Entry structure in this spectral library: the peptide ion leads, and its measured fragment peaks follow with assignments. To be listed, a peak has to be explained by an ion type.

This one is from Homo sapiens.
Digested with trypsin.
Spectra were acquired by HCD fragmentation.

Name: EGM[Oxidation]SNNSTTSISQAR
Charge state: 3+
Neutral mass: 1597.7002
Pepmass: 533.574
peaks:
158.092 Th, 11 <y1-17>
159.076 Th, 12 <a2>
161.092 Th, 11 <ST-28 internal>
169.061 Th, 33 <b2-18>
171.076 Th, 16 <ST-18 internal>
173.129 Th, 101 <SI-28 internal>
175.119 Th, 63 <y1>
185.092 Th, 12 <TT-18 internal>
189.087 Th, 27 <ST internal>
201.123 Th, 17 <SI internal>
202.083 Th, 21 <SN internal>
203.102 Th, 17 <TT internal>
216.098 Th, 14 <SQ internal>
229.131 Th, 16 <y2-17>
235.075 Th, 11 <M[Oxidation]S internal>
246.158 Th, 50 <y2>
270.108 Th, 65 <b3-64>
316.097 Th, 303 <b3-18>
374.215 Th, 119 <y3>
403.128 Th, 24 <b4-18>
461.247 Th, 1000 <y4>
574.331 Th, 318 <y5>
631.217 Th, 69 <b6-18>
632.202 Th, 24 <b6-17>
661.364 Th, 395 <y6>
718.247 Th, 26 <b7-18>
736.258 Th, 19 <b7>
762.410 Th, 332 <y7>
863.464 Th, 61 <y8>
END
Estimated probability: 0.99

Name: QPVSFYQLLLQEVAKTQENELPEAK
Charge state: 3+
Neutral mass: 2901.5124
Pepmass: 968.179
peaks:
101.071 Th, 50 <a1>
120.080 Th, 141 <immonium F>
129.102 Th, 290 <y1-18>
130.086 Th, 52 <y1-17>
147.112 Th, 124 <y1>
200.139 Th, 62 <y2-18>
208.107 Th, 171 <b2-18>
209.091 Th, 58 <b2-17>
218.149 Th, 321 <y2>
227.101 Th, 169 <PE internal>
227.174 Th, 68 <LL internal>
242.148 Th, 55 <QL internal>
258.107 Th, 46 <QE internal>
292.129 Th, 55 <YQ internal>
298.138 Th, 157 <PEA internal>
308.158 Th, 74 <b3-17>
325.185 Th, 57 <b3>
395.189 Th, 158 <b4-17>
444.244 Th, 1000 <y4>
557.324 Th, 74 <y5>
913.964 Th, 69 <y16^2>
914.984 Th, 68 <b16-17^2>
929.440 Th, 52 <y8>
945.480 Th, 75 <b8-18>
946.464 Th, 162 <b8-17>
962.181 Th, 420 <parent-18^3>
970.493 Th, 168 <y17^2>
1027.051 Th, 75 <y18^2>
1027.544 Th, 144 <y18^2+i>
1058.546 Th, 154 <b9-18>
1059.562 Th, 72 <b9-17>
1082.582 Th, 98 <y19-17^2>
1091.080 Th, 175 <y19^2>
1158.548 Th, 187 <y10>
1171.641 Th, 51 <b10-18>
1172.627 Th, 263 <y20^2>
1173.610 Th, 188 <b20^2>
1246.138 Th, 56 <y21^2>
1357.674 Th, 145 <y12>
1599.840 Th, 68 <b14-17>
END
Estimated probability: 0.99

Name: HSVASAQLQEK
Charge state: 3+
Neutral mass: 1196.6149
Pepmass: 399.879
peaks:
110.072 Th, 135 <immonium H>
129.103 Th, 67 <y1-18>
130.087 Th, 46 <y1-17>
131.082 Th, 59 <AS-28 internal>
147.113 Th, 97 <y1>
159.077 Th, 53 <AS internal>
200.103 Th, 80 <AQ internal>
225.098 Th, 202 <b2>
232.617 Th, 110 <b5-18^2>
240.098 Th, 27 <QE-18 internal>
241.621 Th, 40 <b5^2>
242.150 Th, 81 <QL internal>
258.109 Th, 55 <QE internal>
258.145 Th, 152 <y2-18>
259.153 Th, 80 <y4^2>
268.135 Th, 261 <b6-18^2>
276.156 Th, 203 <y2>
277.139 Th, 90 <b6^2>
306.157 Th, 44 <b3-18>
314.177 Th, 196 <y5-18^2>
323.183 Th, 59 <y5^2>
324.167 Th, 239 <b3>
341.173 Th, 37 <b7^2>
350.188 Th, 70 <y6-17^2>
353.182 Th, 74 <LQE-18 internal>
358.700 Th, 39 <y6^2>
371.193 Th, 46 <LQE internal>
377.194 Th, 36 <b4-18>
386.204 Th, 188 <y3-18>
387.187 Th, 255 <y3-17>
393.704 Th, 46 <y7-17^2>
395.204 Th, 441 <b4>
404.215 Th, 239 <y3>
464.226 Th, 957 <b5-18>
482.236 Th, 535 <b5>
517.300 Th, 1000 <y4>
525.279 Th, 41 <a6>
535.263 Th, 266 <b6-18>
553.274 Th, 282 <b6>
627.347 Th, 100 <y5-18>
628.331 Th, 687 <y5-17>
645.358 Th, 419 <y5>
663.322 Th, 54 <b7-18>
681.338 Th, 294 <b7>
699.369 Th, 30 <y6-17>
716.395 Th, 110 <y6>
786.405 Th, 35 <y7-17>
803.426 Th, 34 <y7>
END
Estimated probability: 0.99